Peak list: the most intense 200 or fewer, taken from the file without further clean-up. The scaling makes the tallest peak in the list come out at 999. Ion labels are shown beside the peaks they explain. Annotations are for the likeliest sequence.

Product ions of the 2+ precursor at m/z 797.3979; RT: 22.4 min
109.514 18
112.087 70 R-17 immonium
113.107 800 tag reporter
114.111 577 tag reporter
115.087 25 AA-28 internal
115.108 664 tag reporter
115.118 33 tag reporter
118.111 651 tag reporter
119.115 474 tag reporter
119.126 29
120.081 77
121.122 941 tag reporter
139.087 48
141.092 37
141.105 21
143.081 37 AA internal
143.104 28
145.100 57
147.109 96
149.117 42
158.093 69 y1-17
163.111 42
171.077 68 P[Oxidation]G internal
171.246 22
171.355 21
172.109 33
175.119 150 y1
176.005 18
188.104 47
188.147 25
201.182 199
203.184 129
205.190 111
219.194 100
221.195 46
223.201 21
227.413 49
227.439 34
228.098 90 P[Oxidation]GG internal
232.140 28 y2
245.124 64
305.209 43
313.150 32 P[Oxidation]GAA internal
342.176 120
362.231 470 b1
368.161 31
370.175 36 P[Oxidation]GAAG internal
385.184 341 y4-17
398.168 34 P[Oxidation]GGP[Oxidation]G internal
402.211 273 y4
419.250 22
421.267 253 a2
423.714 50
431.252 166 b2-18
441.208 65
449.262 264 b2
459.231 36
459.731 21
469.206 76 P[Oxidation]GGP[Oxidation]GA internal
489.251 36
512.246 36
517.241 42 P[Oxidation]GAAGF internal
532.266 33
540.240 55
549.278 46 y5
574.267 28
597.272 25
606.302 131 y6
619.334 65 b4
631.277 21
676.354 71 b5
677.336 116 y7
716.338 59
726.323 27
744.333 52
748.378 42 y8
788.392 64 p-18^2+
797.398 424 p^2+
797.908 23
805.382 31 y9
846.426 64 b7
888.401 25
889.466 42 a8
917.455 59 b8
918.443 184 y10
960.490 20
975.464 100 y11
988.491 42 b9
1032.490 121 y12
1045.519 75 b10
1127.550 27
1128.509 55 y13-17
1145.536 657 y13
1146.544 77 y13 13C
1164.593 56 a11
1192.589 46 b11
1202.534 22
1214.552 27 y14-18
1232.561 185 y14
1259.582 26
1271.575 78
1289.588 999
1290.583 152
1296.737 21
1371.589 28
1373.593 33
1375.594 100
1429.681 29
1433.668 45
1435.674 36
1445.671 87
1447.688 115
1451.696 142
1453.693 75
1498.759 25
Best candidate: [iTRAQ8plex]-GSP[Oxidation]GGP[Oxidation]GAAGFP[Oxidation]GGR (prob. 75%)
Observed mass: 1592.781 Da

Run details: The sample is from Capra hircus. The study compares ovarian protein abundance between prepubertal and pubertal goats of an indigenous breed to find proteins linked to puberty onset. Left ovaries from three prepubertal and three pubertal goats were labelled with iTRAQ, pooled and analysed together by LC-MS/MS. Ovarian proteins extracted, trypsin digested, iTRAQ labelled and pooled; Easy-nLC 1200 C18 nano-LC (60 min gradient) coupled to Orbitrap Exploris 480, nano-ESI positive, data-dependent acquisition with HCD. Sample details: strain: Anhui white goat; material: ovary; itraq mix: prepubertal and pubertal ovaries. Digestion of the proteins employed trypsin.